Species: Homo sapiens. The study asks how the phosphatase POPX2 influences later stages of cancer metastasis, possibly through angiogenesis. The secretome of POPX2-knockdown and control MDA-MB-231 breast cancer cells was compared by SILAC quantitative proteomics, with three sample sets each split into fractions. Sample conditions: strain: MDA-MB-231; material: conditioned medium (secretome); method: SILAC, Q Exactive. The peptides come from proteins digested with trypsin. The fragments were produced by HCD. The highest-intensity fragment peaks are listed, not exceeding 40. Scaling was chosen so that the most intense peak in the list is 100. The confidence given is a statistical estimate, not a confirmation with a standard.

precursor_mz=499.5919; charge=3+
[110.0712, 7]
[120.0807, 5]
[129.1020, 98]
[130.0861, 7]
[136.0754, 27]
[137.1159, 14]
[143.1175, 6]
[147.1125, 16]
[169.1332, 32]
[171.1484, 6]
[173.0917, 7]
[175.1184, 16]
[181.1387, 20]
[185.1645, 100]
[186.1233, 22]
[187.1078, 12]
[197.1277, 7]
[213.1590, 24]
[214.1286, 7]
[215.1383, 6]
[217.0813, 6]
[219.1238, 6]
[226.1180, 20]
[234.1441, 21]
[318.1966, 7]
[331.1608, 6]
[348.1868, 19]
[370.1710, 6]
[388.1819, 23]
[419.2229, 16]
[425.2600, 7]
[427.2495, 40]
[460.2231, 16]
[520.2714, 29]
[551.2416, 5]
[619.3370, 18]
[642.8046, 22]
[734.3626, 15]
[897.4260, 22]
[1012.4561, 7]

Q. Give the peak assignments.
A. {"a_2": 185.1645, "y_1-H2O": 129.1020, "y_5": 520.2714, "imm. Y": 136.0754, "b_2": 213.1590, "internal SGKD": 388.1819, "internal GK": 186.1233, "y_12++": 642.8046, "y_8": 897.4260, "y_2": 234.1441, "y_3": 348.1868, "y_6": 619.3370, "y_1": 147.1125, "y_4": 419.2229, "y_7": 734.3626, "internal VS": 187.1078, "y_9": 1012.4561, "y_1-NH3": 130.0861, "internal TA": 173.0917, "y_3-NH3": 331.1608}

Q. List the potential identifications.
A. IVSGKDYN[Deamidated]VTANSK, 99%

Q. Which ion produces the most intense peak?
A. The peak at m/z 185.1645 is a_2: the first 2 residues (IV), charge 1+, minus CO.

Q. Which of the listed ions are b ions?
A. b2.

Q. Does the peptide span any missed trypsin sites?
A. 1, located after K5.

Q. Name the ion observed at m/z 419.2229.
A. The identity of the m/z 419.2229 peak is y_4: the last 4 residues (ANSK), charge 1+.